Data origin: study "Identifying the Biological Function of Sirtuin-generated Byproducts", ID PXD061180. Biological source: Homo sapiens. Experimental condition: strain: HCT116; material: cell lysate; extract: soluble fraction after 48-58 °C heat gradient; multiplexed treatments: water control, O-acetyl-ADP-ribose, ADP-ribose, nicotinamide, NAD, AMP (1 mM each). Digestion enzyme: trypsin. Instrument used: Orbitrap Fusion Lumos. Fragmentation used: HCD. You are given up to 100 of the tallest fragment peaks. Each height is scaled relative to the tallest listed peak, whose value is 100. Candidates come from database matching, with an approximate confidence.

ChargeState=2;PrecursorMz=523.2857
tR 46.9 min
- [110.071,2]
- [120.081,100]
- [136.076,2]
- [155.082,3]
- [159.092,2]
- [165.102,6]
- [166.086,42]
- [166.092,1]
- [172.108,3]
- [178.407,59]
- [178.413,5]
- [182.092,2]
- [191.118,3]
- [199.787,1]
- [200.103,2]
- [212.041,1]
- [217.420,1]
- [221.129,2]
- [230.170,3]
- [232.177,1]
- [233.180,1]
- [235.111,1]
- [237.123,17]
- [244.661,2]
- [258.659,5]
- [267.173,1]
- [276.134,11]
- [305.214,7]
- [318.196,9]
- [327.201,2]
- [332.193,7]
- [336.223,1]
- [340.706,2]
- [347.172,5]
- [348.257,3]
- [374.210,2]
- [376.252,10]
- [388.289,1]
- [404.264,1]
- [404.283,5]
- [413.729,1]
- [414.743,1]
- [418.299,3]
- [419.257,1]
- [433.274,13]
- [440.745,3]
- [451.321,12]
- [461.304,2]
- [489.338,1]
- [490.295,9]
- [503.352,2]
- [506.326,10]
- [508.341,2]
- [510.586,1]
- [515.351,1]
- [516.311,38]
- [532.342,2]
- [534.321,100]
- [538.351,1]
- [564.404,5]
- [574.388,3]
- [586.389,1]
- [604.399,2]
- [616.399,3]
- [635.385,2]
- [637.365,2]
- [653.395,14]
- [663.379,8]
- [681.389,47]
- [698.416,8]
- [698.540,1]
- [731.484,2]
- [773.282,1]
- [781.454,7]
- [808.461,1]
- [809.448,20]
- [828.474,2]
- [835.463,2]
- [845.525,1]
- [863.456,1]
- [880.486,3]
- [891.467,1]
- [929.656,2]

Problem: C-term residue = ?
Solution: The residue is phenylalanine (F).

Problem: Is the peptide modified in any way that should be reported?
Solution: Yes. Modification entry: a TMTpro tag on the N-terminus.

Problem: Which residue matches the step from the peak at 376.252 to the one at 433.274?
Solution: The spacing of 57.022 matches glycine (G), whose residue mass is 57.021.

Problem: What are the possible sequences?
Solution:
1) (tmtpro)-AGTFQAF	near certain, 98%

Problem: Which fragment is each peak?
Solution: 120.08 imm(F) | 534.32 b3 | 681.39 b4 | 166.09 y1 | 516.31 b3-H2O | 809.45 b5 | 237.12 y2 | 653.40 a4 | 433.27 b2 | 276.13 int(FQ) | 376.25 b1 | 506.33 a3 | 663.38 b4-H2O | 781.45 a5 | 305.21 tag ion | 347.17 y3-H2O | 880.49 b6 | 348.26 a1 | 172.11 int(QA-CO) | 200.10 int(QA) | 863.46 b6-NH3

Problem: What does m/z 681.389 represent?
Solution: At m/z 681.389 the ion is b4, which denotes the first 4 residues (AGTF), charge 1+.

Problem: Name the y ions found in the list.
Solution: y1 and y2.

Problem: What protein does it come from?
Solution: Spectrin alpha chain, non-erythrocytic 1 (SPTAN1, Q13813), residues 1392 to 1398.

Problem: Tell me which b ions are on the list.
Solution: b1, b2, b3, b4, b5 and b6.